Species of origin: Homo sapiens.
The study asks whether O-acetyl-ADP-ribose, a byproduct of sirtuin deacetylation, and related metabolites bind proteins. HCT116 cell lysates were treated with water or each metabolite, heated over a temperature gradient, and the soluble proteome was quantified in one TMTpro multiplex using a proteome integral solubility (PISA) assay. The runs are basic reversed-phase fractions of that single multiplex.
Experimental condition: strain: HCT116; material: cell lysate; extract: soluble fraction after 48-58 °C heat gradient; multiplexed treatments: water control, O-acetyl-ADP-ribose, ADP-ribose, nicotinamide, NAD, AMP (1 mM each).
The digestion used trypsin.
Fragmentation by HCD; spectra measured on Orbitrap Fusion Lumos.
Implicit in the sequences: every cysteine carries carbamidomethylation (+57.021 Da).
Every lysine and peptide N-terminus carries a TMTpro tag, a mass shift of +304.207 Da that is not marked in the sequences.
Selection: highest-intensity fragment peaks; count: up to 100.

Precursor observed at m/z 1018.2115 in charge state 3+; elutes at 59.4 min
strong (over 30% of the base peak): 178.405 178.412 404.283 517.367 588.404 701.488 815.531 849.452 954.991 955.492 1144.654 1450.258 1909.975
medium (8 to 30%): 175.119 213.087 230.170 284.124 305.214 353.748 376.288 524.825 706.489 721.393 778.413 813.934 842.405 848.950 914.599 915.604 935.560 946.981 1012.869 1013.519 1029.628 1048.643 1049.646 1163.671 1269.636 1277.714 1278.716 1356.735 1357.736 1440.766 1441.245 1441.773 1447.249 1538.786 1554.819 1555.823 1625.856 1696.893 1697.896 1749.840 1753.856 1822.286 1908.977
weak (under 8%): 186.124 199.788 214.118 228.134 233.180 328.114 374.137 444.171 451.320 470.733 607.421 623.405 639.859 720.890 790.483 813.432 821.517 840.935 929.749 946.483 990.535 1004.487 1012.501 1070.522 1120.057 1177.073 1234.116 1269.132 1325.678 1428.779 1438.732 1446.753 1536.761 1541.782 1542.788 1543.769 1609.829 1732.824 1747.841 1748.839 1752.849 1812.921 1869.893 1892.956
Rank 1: VIAINVDDPDAANYNDINDVKR
Confidence in the match: 99%
Lower-ranked matches: -
Mods: only the fixed ones
Chemical formula: C120[13C]14H216N32[15N]4O44
Theoretical neutral mass: 3051.6122 Da
Error: +0.1 ppm
Explained intensity: 68%
Bond coverage: 20 of 21
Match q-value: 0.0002
Protein match: Inorganic pyrophosphatase (PPA1, Q15181)
Precursor neutral mass: 3051.613 Da
Matched peaks: 175.119 -> y1 | 186.124 -> int(NV-CO) | 213.087 -> int(DP) | 214.118 -> int(NV) | 228.134 -> int(IN) | 284.124 -> int(PDA) | 305.214 -> whole tag | 328.114 -> int(DDP) | 353.748 -> y3²⁺ | 376.288 -> a1 | 404.283 -> b1 | 444.171 -> int(NVDD) | 517.367 -> b2 | 524.825 -> y6²⁺ | 588.404 -> b3 | 607.421 -> y2 | 701.488 -> b4 | 706.489 -> y3 | 720.890 -> y9²⁺ | 721.393 -> y9²⁺ isotope | 813.432 -> y11²⁺ | 813.934 -> y11²⁺ isotope | 815.531 -> b5 | 821.517 -> y4 | 848.950 -> y12²⁺ | 849.452 -> y12²⁺ isotope | 914.599 -> b6 | 915.604 -> b6 isotope | 935.560 -> y5 | 946.483 -> y14-NH3²⁺ | 946.981 -> y14-NH3²⁺ isotope | 954.991 -> y14²⁺ | 955.492 -> y14²⁺ isotope | 1012.501 -> y15²⁺ | 1029.628 -> b7 | 1048.643 -> y6 | 1049.646 -> y6 isotope | 1144.654 -> b8 | 1163.671 -> y7 | 1277.714 -> y8 | 1278.716 -> y8 isotope | 1356.735 -> b10 | 1357.736 -> b10 isotope | 1440.766 -> y9 | 1441.773 -> y9 isotope | 1554.819 -> y10 | 1555.823 -> y10 isotope | 1625.856 -> y11 | 1696.893 -> y12 | 1697.896 -> y12 isotope | 1908.977 -> y14